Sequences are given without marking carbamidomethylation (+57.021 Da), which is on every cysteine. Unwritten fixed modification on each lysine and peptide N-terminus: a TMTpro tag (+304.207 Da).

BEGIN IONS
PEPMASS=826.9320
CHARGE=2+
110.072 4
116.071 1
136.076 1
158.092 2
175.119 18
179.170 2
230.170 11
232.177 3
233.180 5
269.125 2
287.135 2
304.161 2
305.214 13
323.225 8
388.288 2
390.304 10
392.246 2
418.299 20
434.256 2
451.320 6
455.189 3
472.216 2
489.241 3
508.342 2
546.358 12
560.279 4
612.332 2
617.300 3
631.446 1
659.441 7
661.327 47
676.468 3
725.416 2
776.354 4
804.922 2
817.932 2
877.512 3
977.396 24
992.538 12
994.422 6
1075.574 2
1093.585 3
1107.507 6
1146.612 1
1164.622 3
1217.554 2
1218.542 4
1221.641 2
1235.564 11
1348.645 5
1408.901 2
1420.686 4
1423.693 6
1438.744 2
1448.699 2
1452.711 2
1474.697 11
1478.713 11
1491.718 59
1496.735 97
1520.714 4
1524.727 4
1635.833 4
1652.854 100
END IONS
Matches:
1. LQLW[Dioxidation]DTAGQER (confidence 20%)
2. LQIW[Dioxidation]DTAGQER (confidence 20%)
3. IQLW[Dioxidation]DTAGQER (confidence 20%)
4. IQIW[Dioxidation]DTAGQER (confidence 20%)
Leucine and isoleucine cannot be told apart here.
Neutral mass: 1651.849 Da
Fragment assignments under the best match: {"y1-NH3": 158.092, "y1": 175.119, "y2-NH3": 287.135, "y2": 304.161, "tag ion": 305.214, "a1": 390.304, "b1": 418.299, "y4-NH3": 472.216, "y4": 489.241, "b2": 546.358, "y5": 560.279, "a3": 631.446, "b3": 659.441, "y6": 661.327, "y7": 776.354, "precursor-H2O^2": 817.932, "b4": 877.512, "y8-NH3": 977.396, "b5": 992.538, "y8": 994.422, "b6-H2O": 1075.574, "b6": 1093.585, "y9": 1107.507, "b7-H2O": 1146.612, "b7": 1164.622, "y10-H2O": 1217.554, "y10-NH3": 1218.542, "b8": 1221.641, "y10": 1235.564, "precursor": 1652.854}

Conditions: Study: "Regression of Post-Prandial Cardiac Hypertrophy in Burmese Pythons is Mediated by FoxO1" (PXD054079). Derived from Python bivittatus. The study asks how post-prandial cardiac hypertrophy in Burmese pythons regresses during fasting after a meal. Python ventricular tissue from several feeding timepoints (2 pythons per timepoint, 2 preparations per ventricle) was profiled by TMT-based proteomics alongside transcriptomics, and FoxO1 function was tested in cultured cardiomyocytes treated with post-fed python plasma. Conditions of this sample: material: heart ventricle tissue; mixed: pooled feeding timepoints (TMT multiplex). The peptides come from proteins digested with trypsin. Spectra were acquired on Q Exactive HF-X. Charge deconvolution was applied to those fragments whose charge was readable.